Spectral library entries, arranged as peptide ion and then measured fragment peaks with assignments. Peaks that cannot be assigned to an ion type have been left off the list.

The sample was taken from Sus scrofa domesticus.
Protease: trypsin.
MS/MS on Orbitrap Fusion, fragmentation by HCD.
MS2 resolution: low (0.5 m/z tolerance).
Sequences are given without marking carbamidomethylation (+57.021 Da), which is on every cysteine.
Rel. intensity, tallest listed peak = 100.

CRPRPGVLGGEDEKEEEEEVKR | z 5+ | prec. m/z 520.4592
159.03; 18 b2^2
175.09; 25 y1
299.11; 12 b2-H2O
300.12; 16 b2-NH3
303.21; 24 y2
402.32; 28 y3
497.28; 9 b9^2
525.88; 27 b10^2
531.33; 23 y4
590.54; 23 b11^2
648.01; 100 b12^2
660.42; 10 y5
712.57; 49 b13^2
Estimated probability: 99%

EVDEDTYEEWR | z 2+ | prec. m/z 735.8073
136.06; 16 imm Y
158.09; 7 y1-NH3
159.02; 7 imm W
175.03; 29 y1
201.07; 100 a2
211.13; 46 b2-H2O
229.02; 13 b2
326.20; 27 b3-H2O
344.20; 13 b3 or y2-NH3
361.10; 50 y2
362.17; 14 y2 13C
490.21; 28 y3
491.10; 7 y3 13C
619.29; 27 y4
782.44; 37 y5
783.36; 15 y5 13C
883.38; 58 y6
884.41; 26 y6 13C
980.54; 6 y7-H2O
998.43; 45 y7
999.42; 22 y7 13C
1127.38; 13 y8
1242.49; 45 y9
1243.52; 40 y9 13C
Estimated probability: 99%

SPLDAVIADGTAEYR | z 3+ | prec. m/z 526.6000
136.06; 13 imm Y
175.05; 31 y1
185.08; 19 b2
280.26; 13 b3-H2O
298.18; 11 b3
321.27; 11 y2-NH3
338.34; 61 y2
413.32; 27 b4
466.34; 19 b5-H2O
467.32; 62 y3
468.21; 11 y3 13C
484.42; 69 b5
485.46; 11 b5 13C
538.42; 97 y4
539.39; 31 y4 13C
565.44; 25 b6-H2O
583.44; 100 b6 or y11^2
639.53; 31 y5
696.57; 95 y6 or b7
811.63; 62 y7
812.65; 17 y7 13C
882.73; 32 b9 or y8
Estimated probability: 99%

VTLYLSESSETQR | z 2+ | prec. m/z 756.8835
136.07; 29 imm Y
175.10; 15 y1
183.03; 19 b2-H2O
201.06; 18 b2
296.17; 52 b3-H2O
314.21; 7 b3
404.29; 11 y3
449.31; 8 a4
462.23; 7 y8^2
477.26; 5 b4
533.32; 9 y4
620.32; 9 y5
707.32; 32 y6
708.34; 10 y6 13C
818.47; 6 y7-H2O
836.46; 20 y7
837.39; 7 y7 13C
905.40; 5 y8-H2O
923.44; 100 y8
924.43; 32 y8 13C
1018.47; 6 y9-H2O
1036.47; 70 y9
1037.48; 31 y9 13C
1109.55; 22 b10
1199.56; 39 y10
1200.52; 24 y10 13C
1312.69; 10 y11
1313.73; 6 y11 13C
Estimated probability: 99%

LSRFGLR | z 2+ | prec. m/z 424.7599
120.21; 25 imm F
157.02; 23 y1-H2O
173.14; 22 a2
175.07; 100 y1
201.14; 27 b2
270.13; 22 y2-H2O
288.21; 25 y2
345.16; 27 y3
492.30; 80 y4
735.52; 21 y6
Estimated probability: 99%

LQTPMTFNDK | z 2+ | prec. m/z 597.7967
129.04; 14 y1-H2O
147.08; 9 y1
214.16; 9 a2
225.08; 41 b2-NH3
242.12; 100 b2
262.17; 15 y2
326.14; 12 b3-NH3
343.19; 21 b3
359.15; 10 y3-NH3
376.18; 26 y3
377.14; 8 y3 13C
426.89; 21 y7^2
468.23; 5 y8-H2O^2
477.24; 7 y8^2
506.26; 9 y4-NH3
523.37; 45 y4
524.26; 13 y4 13C
532.24; 5 y9-H2O^2
607.36; 6 y5-NH3
624.34; 48 y5
625.31; 13 y5 13C
755.39; 23 y6
756.37; 9 y6 13C
834.37; 5 y7-H2O
835.39; 8 y7-NH3
852.44; 95 y7
853.40; 42 y7 13C
935.40; 8 y8-H2O
953.43; 54 y8
954.45; 30 y8 13C
1064.49; 7 y9-NH3
Estimated probability: 99%